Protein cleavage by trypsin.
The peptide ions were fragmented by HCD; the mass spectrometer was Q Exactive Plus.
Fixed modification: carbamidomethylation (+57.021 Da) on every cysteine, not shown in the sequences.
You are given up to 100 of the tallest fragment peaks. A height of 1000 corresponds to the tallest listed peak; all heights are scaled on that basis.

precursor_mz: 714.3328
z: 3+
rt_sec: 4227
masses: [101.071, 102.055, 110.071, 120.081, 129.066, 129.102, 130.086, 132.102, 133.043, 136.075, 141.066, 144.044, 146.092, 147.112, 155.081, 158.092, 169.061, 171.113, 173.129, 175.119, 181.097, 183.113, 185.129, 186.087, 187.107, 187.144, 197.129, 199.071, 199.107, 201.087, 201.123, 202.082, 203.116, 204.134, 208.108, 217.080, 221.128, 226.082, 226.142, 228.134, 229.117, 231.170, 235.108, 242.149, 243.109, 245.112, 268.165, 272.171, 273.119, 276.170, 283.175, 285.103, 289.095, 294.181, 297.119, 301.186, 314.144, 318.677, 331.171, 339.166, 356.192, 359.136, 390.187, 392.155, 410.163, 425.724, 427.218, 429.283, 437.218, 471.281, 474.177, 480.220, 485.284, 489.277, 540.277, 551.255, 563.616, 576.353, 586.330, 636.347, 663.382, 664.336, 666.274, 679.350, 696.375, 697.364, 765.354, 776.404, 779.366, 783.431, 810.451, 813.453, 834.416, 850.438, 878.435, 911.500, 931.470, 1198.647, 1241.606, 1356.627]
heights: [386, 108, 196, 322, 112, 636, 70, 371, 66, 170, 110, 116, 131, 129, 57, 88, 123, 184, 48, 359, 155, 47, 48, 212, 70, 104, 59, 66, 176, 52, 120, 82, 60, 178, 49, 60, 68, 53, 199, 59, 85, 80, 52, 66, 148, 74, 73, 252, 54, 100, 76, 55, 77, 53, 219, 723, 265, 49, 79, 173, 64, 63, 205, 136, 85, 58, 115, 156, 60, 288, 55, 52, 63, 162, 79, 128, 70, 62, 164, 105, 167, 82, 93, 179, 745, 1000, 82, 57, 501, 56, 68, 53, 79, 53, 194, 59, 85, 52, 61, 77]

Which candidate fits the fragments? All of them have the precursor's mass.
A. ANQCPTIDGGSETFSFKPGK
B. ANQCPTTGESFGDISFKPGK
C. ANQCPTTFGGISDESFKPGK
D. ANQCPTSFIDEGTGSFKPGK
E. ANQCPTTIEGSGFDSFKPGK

The answer is ANQCPTIDGGSETFSFKPGK, option A. b and y ions matched in the spectrum: 14 for A, 10 for B, 10 for C, 10 for D and 10 for E.

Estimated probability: 90%
Fragment ions: 147.11: y1 +K, 204.13: y2 +G, 301.19: y3 +P, 429.28: y4 +K, 576.35: y5 +F, 663.38: y6 +S, 810.45: y7 +F, 911.50: y8 +T, 1241.61: y12, 1356.63: y13 +D, 834.42: y16²⁺ +PTI, 186.09: b2 +AN, 314.14: b3 +Q, 474.18: b4 +C, 129.10: y1-H2O, 130.09: y1-NH3, 187.11: y2-NH3, 283.18: y3-H2O, 169.06: b2-NH3, 297.12: b3-NH3, 158.09: a2, 202.08: GGS internal, 359.14: CPT internal, 427.22: PTID internal, 101.07: imm Q, 102.06: imm E, 120.08: imm F, 133.04: imm C(cam)